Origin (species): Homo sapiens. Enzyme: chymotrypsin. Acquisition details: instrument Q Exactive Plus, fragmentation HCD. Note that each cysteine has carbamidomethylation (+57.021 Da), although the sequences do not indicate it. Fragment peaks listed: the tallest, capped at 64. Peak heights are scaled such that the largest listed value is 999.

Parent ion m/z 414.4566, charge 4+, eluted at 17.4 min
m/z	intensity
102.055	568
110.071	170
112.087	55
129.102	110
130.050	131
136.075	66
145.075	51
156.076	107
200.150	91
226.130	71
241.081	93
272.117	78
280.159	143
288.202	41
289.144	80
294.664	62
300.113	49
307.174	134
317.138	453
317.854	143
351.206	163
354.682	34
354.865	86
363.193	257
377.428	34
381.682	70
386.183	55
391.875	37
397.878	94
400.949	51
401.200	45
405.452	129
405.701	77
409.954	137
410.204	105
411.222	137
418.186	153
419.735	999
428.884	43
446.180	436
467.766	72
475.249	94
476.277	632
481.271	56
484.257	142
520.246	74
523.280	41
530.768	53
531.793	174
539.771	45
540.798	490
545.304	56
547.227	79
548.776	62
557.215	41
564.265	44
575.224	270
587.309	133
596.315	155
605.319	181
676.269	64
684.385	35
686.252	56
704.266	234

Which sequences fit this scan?
RCEEELHRQERL
Estimated probability: 99%

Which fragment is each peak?
- 288.202: y2
- 545.304: y4
- 351.206: y5^2
- 419.735: y6^2
- 280.159: y6^3
- 476.277: y7^2
- 317.854: y7^3
- 540.798: y8^2
- 605.319: y9^2
- 317.138: b2
- 446.180: b3
- 575.224: b4
- 704.266: b5
- 411.222: y6-17^2
- 467.766: y7-17^2
- 531.793: y8-18^2
- 596.315: y9-18^2
- 300.113: b2-17
- 557.215: b4-18
- 686.252: b5-18
- 289.144: a2
- 418.186: a3
- 547.227: a4
- 676.269: a5
- 409.954: precursor-18^4
- 410.204: precursor-17^4
- 102.055: imm E
- 110.071: imm H
- 112.087: imm R-17

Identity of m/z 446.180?
m/z 446.180 represents b3, namely the first 3 residues (RCE), charge 1+.